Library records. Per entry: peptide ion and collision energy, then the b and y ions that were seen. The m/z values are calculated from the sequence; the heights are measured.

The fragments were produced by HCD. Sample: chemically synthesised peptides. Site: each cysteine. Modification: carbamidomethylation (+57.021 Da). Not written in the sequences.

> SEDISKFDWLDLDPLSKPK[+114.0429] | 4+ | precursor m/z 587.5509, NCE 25
217.0819 28 b2
261.1557 3 y1
287.1714 1 y4^2
332.1089 19 b3
358.2085 20 y2
392.2398 100 y6^2
445.1929 6 b4
449.7533 11 y7^2
461.7113 1 b8^2
486.3035 7 y3
506.2953 1 y8^2
532.2249 3 b5
554.7509 5 b9^2
563.8088 4 y9^2
573.3355 69 y4
611.2930 4 b10^2
620.3508 3 y10^2
635.0035 1 y15^3
660.3199 3 b6
668.8064 23 b11^2
686.4196 15 y5
711.0405 4 y17^3
713.3904 1 y11^2
725.3484 3 b12^2
770.9039 4 y12^2
782.8619 20 b13^2
783.4723 42 y6
807.3883 2 b7
831.3883 4 b14^2
898.4993 7 y7
908.4856 1 y14^2
922.4153 8 b8
952.0016 1 y15^2
1108.4945 11 b9
1221.5786 4 b10
1336.6056 7 b11
1564.7166 1 b13

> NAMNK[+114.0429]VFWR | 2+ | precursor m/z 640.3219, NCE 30
175.1190 31 y1
186.0873 49 b2
317.1278 25 b3
361.1983 43 y2
431.1707 6 b4
482.2616 19 y6^2
508.2667 72 y3
547.7819 25 y7^2
583.3004 34 y8^2
607.3351 70 y4
673.3086 12 b5
849.4730 45 y5
963.5159 100 y6
1094.5564 76 y7
1105.5248 7 b8
1165.5935 5 y8

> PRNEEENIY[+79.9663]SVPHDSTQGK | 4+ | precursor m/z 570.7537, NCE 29
147.1128 4 y1
204.1343 8 y2
249.1270 10 b4^2
254.1611 7 b2
313.6483 20 b5^2
368.2041 2 b3
378.1696 18 b6^2
386.6828 7 y7^2
433.2405 2 y4
435.2092 87 y8^2
471.2133 38 y12^3
484.7434 10 y9^2
491.7331 2 b8^2
497.2467 13 b4
509.2276 8 y13^3
520.2725 3 y5
528.2595 22 y10^2
626.2892 27 b5
635.2995 15 y6
649.7743 100 y11^2
650.2739 62 b16^3
706.3163 25 y12^2
754.8245 3 b12^2
755.3318 45 b6
763.3378 16 y13^2
772.3584 10 y7
869.4112 96 y8
982.4589 3 b8
1055.5116 3 y10

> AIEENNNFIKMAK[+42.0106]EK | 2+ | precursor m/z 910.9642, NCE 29
147.1128 36 y1
185.1284 96 b2
276.1554 49 y2
314.1711 38 b3
443.2137 17 b4
446.2609 82 y3
517.2980 70 y4
557.2566 4 b5
575.8181 4 y9^2
632.8395 6 y10^2
648.3385 98 y5
671.2995 5 b6
689.8610 36 y11^2
754.3823 39 y12^2
776.4335 100 y6
785.3424 6 b7
818.9036 78 y13^2
875.4456 12 y14^2
889.5176 54 y7
932.4108 25 b8
1036.5859 37 y8
1045.4949 13 b9
1150.6289 30 y9
1264.6719 22 y10
1304.6304 14 b11
1375.6675 12 b12
1378.7147 27 y11
1507.7573 12 y12
1545.7729 5 b13
1636.7999 12 y13

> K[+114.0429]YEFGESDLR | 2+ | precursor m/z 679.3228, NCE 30
175.1190 7 y1
288.2030 62 y2
403.2299 1 y3
406.2085 19 b2
490.2620 12 y4
535.2511 27 b3
619.3046 6 y5
676.3260 46 y6
682.3195 9 b4
739.3409 2 b5
823.3945 63 y7
868.3835 3 b6
952.4371 100 y8
1070.4425 8 b8
1115.5004 38 y9

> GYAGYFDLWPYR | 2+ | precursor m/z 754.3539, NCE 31
175.1190 38 y1
221.0921 55 b2
292.1292 30 b3
349.1506 16 b4
435.2350 100 y3
621.3143 64 y4
734.3984 59 y5
849.4254 67 y6
996.4938 89 y7
1159.5571 26 y8
1216.5786 70 y9
1287.6157 42 y10

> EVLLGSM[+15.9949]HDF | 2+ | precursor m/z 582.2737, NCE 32
166.0863 9 y1
229.1183 63 b2
281.1132 2 y2
342.2024 23 b3
411.6762 5 y7^2
418.1721 32 y3
468.2182 1 y8^2
565.2075 7 y4
652.2396 11 y5
709.2610 100 y6
822.3451 45 y7
935.4291 29 y8

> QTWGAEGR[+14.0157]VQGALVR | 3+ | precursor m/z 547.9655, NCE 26
175.1190 2 y1
230.1135 8 b2
456.7905 2 y8^2
485.3012 31 y9^2
515.3300 4 y5
549.8226 43 y10^2
585.3411 27 y11^2
613.8518 100 y12^2
643.3886 3 y6
706.8915 79 y13^2
757.4153 11 y14^2

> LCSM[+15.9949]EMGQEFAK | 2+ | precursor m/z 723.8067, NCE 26
147.1128 11 y1
218.1499 13 y2
274.1220 65 b2
361.1540 9 b3
365.2183 15 y3
494.2609 12 y4
508.1894 4 b4
543.7333 3 y9^2
587.2494 11 y10^2
622.3195 6 y5
637.2320 6 b5
667.2647 47 y11^2
679.3409 43 y6
768.2725 5 b6
810.3815 32 y7
939.4241 29 y8
953.3525 4 b8
1082.3951 3 b9
1086.4595 17 y9
1173.4915 100 y10
1229.4635 2 b10
1300.5006 1 b11
1333.5221 4 y11